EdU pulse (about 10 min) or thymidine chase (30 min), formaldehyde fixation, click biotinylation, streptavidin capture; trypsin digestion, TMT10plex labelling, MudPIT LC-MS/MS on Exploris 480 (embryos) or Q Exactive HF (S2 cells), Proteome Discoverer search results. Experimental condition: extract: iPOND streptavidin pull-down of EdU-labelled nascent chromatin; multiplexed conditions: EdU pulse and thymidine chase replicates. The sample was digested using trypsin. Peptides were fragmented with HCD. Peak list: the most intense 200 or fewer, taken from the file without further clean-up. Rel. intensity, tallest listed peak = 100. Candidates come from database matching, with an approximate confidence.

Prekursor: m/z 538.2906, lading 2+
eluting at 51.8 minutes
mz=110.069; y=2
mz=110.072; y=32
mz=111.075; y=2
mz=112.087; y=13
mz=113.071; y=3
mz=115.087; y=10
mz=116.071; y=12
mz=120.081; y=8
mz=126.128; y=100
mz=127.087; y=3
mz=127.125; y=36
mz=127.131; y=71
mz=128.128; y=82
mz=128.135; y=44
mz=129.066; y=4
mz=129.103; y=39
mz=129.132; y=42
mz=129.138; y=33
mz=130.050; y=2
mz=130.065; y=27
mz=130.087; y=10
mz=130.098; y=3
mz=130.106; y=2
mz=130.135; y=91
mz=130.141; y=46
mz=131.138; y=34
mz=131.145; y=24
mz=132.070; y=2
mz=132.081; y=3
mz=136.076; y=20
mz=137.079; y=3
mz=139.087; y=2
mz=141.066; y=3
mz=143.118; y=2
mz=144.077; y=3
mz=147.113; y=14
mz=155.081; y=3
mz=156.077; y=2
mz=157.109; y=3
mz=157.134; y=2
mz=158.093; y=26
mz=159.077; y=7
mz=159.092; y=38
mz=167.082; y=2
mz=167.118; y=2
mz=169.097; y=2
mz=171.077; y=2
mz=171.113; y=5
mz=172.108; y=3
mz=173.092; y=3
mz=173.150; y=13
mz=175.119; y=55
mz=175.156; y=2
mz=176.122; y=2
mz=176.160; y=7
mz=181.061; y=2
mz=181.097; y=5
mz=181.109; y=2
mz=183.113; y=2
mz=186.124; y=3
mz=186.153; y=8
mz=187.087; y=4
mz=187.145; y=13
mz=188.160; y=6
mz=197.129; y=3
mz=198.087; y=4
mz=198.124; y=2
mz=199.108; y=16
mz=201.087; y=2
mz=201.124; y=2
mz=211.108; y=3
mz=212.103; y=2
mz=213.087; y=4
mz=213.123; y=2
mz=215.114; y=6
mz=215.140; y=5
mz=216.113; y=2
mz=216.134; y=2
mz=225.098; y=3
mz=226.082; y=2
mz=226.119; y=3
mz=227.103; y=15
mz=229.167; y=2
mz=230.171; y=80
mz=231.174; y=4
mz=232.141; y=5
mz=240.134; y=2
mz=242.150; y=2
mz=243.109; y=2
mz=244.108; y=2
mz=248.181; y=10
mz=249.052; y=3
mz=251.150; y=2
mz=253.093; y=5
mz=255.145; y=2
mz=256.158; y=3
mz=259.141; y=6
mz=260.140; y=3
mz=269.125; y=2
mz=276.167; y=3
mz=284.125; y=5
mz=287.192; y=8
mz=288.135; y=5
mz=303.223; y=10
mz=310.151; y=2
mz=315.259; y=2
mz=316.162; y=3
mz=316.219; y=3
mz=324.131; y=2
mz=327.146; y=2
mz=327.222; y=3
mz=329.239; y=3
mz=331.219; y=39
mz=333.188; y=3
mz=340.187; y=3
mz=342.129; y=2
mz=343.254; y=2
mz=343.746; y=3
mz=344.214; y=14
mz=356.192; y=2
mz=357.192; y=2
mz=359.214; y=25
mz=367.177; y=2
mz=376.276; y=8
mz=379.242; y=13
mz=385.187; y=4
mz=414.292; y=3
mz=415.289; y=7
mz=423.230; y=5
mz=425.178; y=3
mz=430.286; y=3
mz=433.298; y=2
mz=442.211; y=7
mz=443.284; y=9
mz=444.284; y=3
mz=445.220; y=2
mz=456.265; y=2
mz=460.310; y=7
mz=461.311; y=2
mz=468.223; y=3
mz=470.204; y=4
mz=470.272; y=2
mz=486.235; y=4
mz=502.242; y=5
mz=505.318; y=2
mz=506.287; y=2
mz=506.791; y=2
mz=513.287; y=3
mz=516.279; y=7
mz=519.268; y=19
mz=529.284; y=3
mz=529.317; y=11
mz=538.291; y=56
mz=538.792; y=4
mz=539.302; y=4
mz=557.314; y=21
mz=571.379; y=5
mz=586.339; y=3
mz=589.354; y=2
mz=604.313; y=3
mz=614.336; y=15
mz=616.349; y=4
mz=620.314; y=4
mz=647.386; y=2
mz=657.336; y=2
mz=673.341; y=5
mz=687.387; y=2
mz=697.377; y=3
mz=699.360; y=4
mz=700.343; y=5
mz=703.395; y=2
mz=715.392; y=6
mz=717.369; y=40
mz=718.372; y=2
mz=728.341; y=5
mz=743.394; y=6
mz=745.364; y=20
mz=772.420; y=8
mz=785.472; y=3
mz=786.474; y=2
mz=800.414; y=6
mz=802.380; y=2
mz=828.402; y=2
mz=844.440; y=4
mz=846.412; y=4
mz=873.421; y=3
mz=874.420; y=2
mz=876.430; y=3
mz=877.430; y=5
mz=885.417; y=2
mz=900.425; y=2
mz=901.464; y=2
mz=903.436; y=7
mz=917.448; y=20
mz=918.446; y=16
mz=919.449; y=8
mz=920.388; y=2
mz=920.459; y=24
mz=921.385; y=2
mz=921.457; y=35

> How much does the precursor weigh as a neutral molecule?
1074.567 Da; that is (m/z − 1.00728) times 2.

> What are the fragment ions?
175.119 -> y1, 232.141 -> y2, 333.188 -> y3, 519.268 -> y4, 260.140 -> y4^2+, 620.314 -> y5, 717.369 -> y6, 359.214 -> b1, 456.265 -> b2, 557.314 -> b3, 743.394 -> b4, 844.440 -> b5, 901.464 -> b6, 157.109 -> y1-18, 158.093 -> y1-17, 215.114 -> y2-17, 316.162 -> y3-17, 502.242 -> y4-17, 699.360 -> y6-18, 700.343 -> y6-17, 331.219 -> a1, 529.317 -> a3, 529.284 -> prec-18^2+, 538.291 -> prec^2+, 367.177 -> internal-PTW-18, 385.187 -> internal-PTW, 486.235 -> internal-PTWT, 112.087 -> imm R-17, 159.092 -> imm W, 230.171 -> whole tag, 126.128 -> reporter, 127.125 -> reporter, 127.131 -> reporter, 128.128 -> reporter, 128.135 -> reporter, 129.132 -> reporter, 129.138 -> reporter, 130.135 -> reporter, 130.141 -> reporter, 131.138 -> reporter, 131.145 -> reporter, 176.122 -> y1 M+1, 231.174 -> whole tag M+1, 538.792 -> prec^2+ M+1, 718.372 -> y6 M+1

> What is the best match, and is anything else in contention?
[+229.1629]-EPTWTGR - very high